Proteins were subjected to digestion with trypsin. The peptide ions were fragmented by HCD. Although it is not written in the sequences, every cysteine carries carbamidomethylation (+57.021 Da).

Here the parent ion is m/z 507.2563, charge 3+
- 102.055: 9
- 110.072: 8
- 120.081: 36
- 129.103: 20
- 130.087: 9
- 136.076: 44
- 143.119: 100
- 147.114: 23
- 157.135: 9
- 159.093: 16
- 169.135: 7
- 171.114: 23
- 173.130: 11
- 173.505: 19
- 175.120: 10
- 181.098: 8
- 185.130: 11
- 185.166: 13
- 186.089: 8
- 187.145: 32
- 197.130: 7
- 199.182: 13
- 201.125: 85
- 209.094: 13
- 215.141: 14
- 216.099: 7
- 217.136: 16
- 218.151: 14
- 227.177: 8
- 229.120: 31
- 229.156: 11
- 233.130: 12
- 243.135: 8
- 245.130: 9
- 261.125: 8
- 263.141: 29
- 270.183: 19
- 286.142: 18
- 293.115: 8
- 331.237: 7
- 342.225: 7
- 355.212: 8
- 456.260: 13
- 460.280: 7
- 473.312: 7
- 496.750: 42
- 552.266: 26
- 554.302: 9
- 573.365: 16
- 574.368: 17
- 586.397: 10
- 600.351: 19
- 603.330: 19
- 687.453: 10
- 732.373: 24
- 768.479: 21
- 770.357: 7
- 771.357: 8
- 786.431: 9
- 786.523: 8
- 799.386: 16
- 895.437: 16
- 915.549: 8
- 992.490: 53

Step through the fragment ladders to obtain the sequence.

With a charge of 3+, the precursor at m/z 507.2563 amounts to 1518.747 Da as a neutral molecule.

Start at 19.018 (water plus a proton) and follow the y series from the C-terminus:
y1 147.114: +128.096 = K
y2 218.151: +71.037 = A
y3 355.212: +137.061 = H
y4 456.260: +101.048 = T
y5 603.330: +147.070 = F
y6 732.373: +129.043 = E
y7 895.437: +163.064 = Y
y8 992.490: +97.053 = P
Intact peptide (MH+) less the final y ion: 527.26 = a stretch of undetermined residues

Reading from the N-terminal end, the b series starts at a proton (1.007):
b2 171.114: +170.107 = possibly A + V, or G + L/I
b3 286.142: +115.028 = D

b 286.142 plus y 992.490 differs from the neutral mass plus two protons by 242.13 = possibly E + L/I, or K + N

These steps get as far as (170.107 Da)D(242.13 Da)PYEFTHAK, leaving the gaps open.

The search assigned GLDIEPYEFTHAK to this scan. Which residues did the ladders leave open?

170.107: GL, 170.106 by calculation
242.13: IE, 242.127 by calculation
Whole peptide: calculated 1518.735 Da, measured 1518.747.

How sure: very strong, 99%
Ions assigned:
ion	m/z
y1	147.11
y2	218.15
y3	355.21
y4	456.26
y5	603.33
y6	732.37
y7	895.44
y8	992.49
y8 2+	496.75
b2	171.11
b3	286.14
y1-H2O	129.10
y1-NH3	130.09
y2-NH3	201.13
y9-H2O 2+	552.27
a2	143.12
internal IE-CO	215.14
internal LD	229.12
internal PY-CO	233.13
internal IE	243.14
internal PY	261.13
internal YE	293.12
imm(E)	102.06
imm(H)	110.07
imm(F)	120.08
imm(Y)	136.08